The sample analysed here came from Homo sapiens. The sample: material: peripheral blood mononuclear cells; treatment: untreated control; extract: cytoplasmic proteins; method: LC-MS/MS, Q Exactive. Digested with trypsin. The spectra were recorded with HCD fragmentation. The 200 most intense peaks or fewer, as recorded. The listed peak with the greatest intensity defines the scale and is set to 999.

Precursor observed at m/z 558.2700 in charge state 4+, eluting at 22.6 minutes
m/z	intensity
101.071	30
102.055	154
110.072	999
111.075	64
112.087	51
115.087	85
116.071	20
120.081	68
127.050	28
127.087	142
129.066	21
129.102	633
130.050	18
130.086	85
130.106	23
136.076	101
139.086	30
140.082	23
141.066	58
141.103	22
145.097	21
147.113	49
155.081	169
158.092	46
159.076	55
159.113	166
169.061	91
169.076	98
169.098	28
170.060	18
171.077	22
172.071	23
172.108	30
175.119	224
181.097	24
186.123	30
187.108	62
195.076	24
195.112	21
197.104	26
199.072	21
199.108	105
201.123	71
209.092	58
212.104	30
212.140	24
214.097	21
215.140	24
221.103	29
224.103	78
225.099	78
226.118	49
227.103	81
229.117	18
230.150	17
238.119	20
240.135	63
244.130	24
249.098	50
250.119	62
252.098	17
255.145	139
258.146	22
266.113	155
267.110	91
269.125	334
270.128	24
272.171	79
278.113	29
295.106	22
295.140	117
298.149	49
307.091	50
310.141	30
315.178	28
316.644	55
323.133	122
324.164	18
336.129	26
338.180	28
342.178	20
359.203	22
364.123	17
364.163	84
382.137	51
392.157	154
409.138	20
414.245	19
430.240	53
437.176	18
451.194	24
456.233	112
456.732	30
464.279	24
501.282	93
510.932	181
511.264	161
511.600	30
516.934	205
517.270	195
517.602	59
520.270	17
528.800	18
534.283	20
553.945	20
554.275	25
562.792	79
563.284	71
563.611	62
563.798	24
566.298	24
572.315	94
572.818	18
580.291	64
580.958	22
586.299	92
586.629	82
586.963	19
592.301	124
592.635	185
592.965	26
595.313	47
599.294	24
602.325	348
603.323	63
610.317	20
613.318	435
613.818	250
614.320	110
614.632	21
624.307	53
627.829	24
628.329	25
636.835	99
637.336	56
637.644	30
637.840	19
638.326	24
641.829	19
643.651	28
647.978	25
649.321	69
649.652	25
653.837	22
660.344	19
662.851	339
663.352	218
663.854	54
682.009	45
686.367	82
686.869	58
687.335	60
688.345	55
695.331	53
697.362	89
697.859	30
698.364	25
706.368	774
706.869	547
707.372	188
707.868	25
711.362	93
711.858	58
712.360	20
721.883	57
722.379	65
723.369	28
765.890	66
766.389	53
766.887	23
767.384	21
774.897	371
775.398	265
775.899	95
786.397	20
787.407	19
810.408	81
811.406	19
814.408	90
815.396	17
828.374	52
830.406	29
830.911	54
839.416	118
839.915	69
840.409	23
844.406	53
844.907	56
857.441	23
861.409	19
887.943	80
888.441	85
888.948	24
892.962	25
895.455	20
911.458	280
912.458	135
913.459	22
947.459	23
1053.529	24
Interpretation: EGPGNPEHSVTGRPPDTAASPR as its M+1 isotope
Match probability: 65%
Lower-ranked matches: EGPGN[+0.9840]PEHSVTGRPPDTAASPR (confidence 25%)
Deamidation and a 13C precursor both add about 1 Da.
Protein's organism: Homo sapiens
Measured neutral mass: 2229.051 Da (M+1 peak)
Fragment matches for the first candidate: a1 = 102.06, imm H = 110.07, imm H isotope = 111.08, imm R-NH3 = 112.09, int GP-CO = 127.09, int GP = 155.08, y1-NH3 = 158.09, a2 = 159.08, int SV-CO = 159.11, b2-H2O = 169.06, int SV-H2O = 169.10, int GN = 172.07, y1 = 175.12, int SV = 187.11, int PP = 195.11, int HS-CO = 197.10, int PE-CO = 199.11, int VT = 201.12, int PE-H2O = 209.09, int NP = 212.10, int HS = 225.10, int TAA-H2O = 226.12, int PE = 227.10, int VTG-H2O = 240.14, int TAA = 244.13, int EH-H2O = 249.10, y2-NH3 = 255.15, int VTG = 258.15, b3-H2O = 266.11, int EH = 267.11, int PGN = 269.13, int PGN isotope = 270.13, y2 = 272.17, int PPD = 310.14, int TGR = 315.18, b4-H2O = 323.13, int HSV = 324.16, y3-NH3 = 342.18, y3 = 359.20, int PEH = 364.16, int VTGR = 414.25, y4 = 430.24, b5-H2O = 437.18, int PEHS = 451.19, y9++ = 456.23, y9++ isotope = 456.73, y5 = 501.28, y15+++ = 516.93, y15+++ isotope = 517.27, y15+++ 2nd isotope = 517.60, y10++ = 534.28, y11-NH3++ = 554.28, y11++ = 562.79, y17+++ = 592.30, y17+++ isotope = 592.64, y17+++ 2nd isotope = 592.97, y6 = 602.33, y6 isotope = 603.32, y12++ = 613.32, y12++ isotope = 613.82, y12++ 2nd isotope = 614.32, y19+++ = 649.32, y19+++ isotope = 649.65, y13++ = 662.85, y13++ isotope = 663.35, y13++ 2nd isotope = 663.85, y14-H2O++ = 697.36, y14-H2O++ isotope = 697.86, y14-H2O++ 2nd isotope = 698.36, y14++ = 706.37, y14++ isotope = 706.87, y14++ 2nd isotope = 707.37, y14++ 3rd isotope = 707.87, y15-H2O++ = 765.89, y15-H2O++ isotope = 766.39, y15-H2O++ 2nd isotope = 766.89, y15-H2O++ 3rd isotope = 767.38, y15++ = 774.90, y15++ isotope = 775.40, y15++ 2nd isotope = 775.90, y8 = 814.41, y16-H2O++ = 830.41, y16-NH3++ = 830.91, y16++ = 839.42, y16++ isotope = 839.92, y17++ = 887.94, y17++ isotope = 888.44, y17++ 2nd isotope = 888.95, y9 = 911.46, y9 isotope = 912.46, y9 2nd isotope = 913.46